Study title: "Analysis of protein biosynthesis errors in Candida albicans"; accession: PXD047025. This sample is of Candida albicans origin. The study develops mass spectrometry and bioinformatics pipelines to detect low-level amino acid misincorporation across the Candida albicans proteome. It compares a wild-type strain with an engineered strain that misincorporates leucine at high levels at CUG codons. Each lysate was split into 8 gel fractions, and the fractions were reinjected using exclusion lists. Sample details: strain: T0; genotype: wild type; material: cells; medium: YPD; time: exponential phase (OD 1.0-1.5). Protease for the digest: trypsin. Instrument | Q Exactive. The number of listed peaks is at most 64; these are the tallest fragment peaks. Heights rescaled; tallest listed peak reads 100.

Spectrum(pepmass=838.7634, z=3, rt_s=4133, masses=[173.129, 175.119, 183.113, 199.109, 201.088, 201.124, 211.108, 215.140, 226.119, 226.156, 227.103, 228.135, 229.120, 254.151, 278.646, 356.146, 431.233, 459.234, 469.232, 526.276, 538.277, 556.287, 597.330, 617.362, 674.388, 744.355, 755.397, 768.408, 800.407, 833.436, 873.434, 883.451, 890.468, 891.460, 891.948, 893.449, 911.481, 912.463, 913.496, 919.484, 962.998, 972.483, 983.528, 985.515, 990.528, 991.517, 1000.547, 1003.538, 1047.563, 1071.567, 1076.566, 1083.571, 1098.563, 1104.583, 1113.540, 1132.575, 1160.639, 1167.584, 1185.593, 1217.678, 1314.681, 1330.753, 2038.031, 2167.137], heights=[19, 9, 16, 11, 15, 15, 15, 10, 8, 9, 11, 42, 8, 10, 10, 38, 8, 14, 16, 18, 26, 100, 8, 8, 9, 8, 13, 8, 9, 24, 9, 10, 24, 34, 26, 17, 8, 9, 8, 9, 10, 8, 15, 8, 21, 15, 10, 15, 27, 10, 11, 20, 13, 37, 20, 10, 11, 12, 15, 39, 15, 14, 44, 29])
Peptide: LNFTGGSTYNELLTITD(+57.02)NKDLK [0.15]; or LNFTGGSTYNELLTITDNKD(+57.02)LK [0.15]; or LNFTGGSTYNELLTITDNK(+57.02)DLK [0.05]; or other [0.65]
The peaks do not settle the modification site.
Observed mass: 2513.268 Da
Matched peaks (best match): [(228.14, "b(2)"), (1217.68, "y(10)"), (1104.58, "y(9)"), (890.47, "y(7)"), (1003.54, "y(8)"), (211.11, "b(2)-NH3"), (991.52, "y(17)++"), (1330.75, "y(11)"), (963.00, "y(16)++"), (873.43, "y(7)-NH3"), (919.48, "y(15)++"), (985.52, "y(8)-H2O"), (617.36, "y(5)")]